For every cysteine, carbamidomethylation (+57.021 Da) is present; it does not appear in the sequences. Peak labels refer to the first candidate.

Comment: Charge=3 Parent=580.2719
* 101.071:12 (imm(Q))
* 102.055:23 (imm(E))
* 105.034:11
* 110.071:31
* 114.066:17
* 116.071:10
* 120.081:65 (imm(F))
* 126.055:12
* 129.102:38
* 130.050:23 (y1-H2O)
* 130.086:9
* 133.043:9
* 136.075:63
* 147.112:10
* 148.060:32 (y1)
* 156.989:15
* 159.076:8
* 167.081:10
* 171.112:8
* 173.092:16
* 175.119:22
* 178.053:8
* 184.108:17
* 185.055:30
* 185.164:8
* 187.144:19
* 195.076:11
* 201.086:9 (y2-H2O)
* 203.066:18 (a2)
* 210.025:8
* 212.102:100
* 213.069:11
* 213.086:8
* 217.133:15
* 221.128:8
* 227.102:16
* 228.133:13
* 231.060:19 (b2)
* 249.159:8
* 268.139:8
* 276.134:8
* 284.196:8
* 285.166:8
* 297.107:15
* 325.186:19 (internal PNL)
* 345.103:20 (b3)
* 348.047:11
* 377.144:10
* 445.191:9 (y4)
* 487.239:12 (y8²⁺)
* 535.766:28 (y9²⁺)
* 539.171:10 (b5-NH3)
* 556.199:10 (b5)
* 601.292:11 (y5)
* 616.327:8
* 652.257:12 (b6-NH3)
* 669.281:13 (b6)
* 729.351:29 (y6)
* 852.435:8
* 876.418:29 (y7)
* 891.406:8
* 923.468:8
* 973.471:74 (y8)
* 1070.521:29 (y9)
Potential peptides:
- DDNPNLPPFQRPEAE: confident, 99%
Monoisotopic mass: 1737.7958 Da
Precursor mass error: -1.1 ppm
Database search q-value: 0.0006
Protein: Albumin (Alb, P02770)
Residues: 131-145

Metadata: The sample is from Rattus norvegicus. Experimental condition: method: nanoLC-MS/MS, data-dependent acquisition, label-free. Enzymatic digestion was performed using trypsin.